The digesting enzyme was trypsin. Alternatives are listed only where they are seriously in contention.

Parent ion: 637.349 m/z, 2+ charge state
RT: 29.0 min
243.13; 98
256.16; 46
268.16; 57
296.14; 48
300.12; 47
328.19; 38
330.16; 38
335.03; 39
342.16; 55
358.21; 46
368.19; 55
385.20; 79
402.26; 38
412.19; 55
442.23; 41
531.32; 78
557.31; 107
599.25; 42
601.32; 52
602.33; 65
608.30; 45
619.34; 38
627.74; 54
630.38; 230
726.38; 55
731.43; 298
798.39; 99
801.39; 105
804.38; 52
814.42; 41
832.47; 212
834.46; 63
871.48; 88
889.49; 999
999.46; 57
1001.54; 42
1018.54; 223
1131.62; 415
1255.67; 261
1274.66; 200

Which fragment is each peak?
243.13: int. IE | 256.16: b3 | 330.16: int. TVE | 385.20: b4 | 402.26: y4 | 442.23: b5 | 531.32: y5 | 557.31: y11-H2O++ | 630.38: y6 | 731.43: y7 | 832.47: y8 | 871.48: y9-H2O | 889.49: y9 | 1018.54: y10 | 1131.62: y11

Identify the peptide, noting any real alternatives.
AAIEGTTVEIAAK
Conf.: 99%